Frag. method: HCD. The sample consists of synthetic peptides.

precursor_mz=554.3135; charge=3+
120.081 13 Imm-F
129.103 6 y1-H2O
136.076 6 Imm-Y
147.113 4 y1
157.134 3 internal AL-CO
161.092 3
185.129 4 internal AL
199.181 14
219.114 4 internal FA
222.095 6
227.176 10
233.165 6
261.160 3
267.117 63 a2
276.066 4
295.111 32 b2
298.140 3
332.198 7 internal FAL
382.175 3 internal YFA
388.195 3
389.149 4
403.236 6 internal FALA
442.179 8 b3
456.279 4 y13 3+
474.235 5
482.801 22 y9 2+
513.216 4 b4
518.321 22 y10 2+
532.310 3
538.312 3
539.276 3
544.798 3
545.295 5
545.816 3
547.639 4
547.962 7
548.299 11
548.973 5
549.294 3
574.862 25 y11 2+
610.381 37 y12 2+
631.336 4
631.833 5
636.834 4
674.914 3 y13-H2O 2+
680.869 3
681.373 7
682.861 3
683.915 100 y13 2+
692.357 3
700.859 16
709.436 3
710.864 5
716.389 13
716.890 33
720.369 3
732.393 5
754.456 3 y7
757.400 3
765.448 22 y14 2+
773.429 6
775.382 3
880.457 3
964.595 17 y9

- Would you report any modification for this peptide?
  No, nothing to report.

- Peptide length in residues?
  Length: 15 residues.

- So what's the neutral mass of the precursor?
  That works out to 1659.919 Da: (m/z − 1.00728) × 3.

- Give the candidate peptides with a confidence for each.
  MYFALAPIATVKHAK (99%)